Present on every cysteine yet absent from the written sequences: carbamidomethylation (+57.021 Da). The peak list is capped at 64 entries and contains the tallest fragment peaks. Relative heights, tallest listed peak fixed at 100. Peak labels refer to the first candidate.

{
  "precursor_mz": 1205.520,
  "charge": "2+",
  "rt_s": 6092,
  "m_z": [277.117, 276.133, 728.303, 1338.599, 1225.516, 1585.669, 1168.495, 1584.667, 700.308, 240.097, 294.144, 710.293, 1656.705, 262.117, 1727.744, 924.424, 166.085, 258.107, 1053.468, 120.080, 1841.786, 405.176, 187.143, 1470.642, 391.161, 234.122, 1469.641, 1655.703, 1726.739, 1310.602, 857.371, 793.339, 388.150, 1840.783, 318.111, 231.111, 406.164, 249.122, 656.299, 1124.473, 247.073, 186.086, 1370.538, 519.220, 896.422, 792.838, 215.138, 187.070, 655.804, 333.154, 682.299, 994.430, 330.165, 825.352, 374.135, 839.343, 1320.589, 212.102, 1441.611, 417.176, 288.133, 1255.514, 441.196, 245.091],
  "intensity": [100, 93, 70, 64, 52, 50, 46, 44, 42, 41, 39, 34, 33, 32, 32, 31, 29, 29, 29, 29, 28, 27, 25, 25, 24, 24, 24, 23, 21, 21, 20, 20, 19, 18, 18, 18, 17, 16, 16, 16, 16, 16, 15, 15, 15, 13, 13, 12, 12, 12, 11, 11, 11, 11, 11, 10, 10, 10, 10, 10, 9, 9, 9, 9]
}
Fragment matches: y1 +F at 166.085; y2 +Q at 294.144; b2 +TL at 215.138; b3 +D at 330.165; b6 +CTH at 728.303; b7 +P at 825.352; b8 +V at 924.424; b9 +E at 1053.468; b10 +D at 1168.495; b11 +G at 1225.516; b12 +I at 1338.599; b13 +M at 1469.641; b14 +D at 1584.667; b14^2+ at 792.838; b15 +A at 1655.703; b16 +A at 1726.739; b17 +N at 1840.783; b18^2+ +F at 994.430; y2-H2O at 276.133; y2-NH3 at 277.117; y3-H2O at 405.176; y3-NH3 at 406.164; b6-H2O at 710.293; b12-H2O at 1320.589; a2 at 187.143; a6 at 700.308; a12 at 1310.602; internal AN at 186.086; internal DA at 187.070; internal NF-CO at 234.122; internal EQ-H2O at 240.097; internal MD at 247.073; internal EQ at 258.107; internal NF at 262.117; internal MDA at 318.111; internal ANF at 333.154; internal NFE at 391.161; internal PVED at 441.196; internal NFEQ at 519.220; imm(F) at 120.080; b14^2+ isotope at 793.339; b13 isotope at 1470.642; b14 isotope at 1585.669; b15 isotope at 1656.705; b16 isotope at 1727.744; b17 isotope at 1841.786
Candidates:
* TLDCTHPVEDGIMDAANFEQF (confidence 99%)
Mods: only the fixed ones
Share of listed intensity explained: 86%
Protein: Large ribosomal subunit protein eL22 (RPL22, P35268)
Species: Homo sapiens
Stretches of unproven order: T1-L2, C4-H6

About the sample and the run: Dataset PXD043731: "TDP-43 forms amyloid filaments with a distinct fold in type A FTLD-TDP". Biological source: Homo sapiens. The enzyme used for digestion was chymotrypsin. Instrument and fragmentation method: Orbitrap Eclipse, HCD.